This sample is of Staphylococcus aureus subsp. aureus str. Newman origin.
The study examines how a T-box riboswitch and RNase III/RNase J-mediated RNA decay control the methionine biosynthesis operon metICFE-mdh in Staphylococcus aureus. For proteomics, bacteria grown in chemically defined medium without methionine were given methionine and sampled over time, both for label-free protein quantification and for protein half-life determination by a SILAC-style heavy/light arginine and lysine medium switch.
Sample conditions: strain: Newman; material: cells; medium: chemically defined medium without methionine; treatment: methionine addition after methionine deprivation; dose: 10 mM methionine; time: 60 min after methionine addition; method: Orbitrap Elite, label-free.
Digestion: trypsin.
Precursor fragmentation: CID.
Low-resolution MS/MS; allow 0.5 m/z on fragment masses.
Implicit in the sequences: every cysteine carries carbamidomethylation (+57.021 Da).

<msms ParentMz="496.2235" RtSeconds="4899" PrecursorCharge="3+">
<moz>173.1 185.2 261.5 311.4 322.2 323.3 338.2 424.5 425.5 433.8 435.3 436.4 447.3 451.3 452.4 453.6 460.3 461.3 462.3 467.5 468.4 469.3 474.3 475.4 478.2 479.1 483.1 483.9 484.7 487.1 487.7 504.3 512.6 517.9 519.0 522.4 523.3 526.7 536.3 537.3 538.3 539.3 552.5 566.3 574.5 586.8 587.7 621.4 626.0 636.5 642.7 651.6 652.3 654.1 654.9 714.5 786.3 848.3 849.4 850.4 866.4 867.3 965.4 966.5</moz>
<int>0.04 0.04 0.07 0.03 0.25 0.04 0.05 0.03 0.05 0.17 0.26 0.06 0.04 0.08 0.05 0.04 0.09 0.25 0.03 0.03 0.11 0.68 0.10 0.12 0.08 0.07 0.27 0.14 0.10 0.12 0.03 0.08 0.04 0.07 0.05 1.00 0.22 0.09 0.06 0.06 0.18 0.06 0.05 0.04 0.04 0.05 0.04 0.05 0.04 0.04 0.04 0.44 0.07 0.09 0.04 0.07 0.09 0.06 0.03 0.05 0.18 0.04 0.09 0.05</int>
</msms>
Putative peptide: no peptide assigned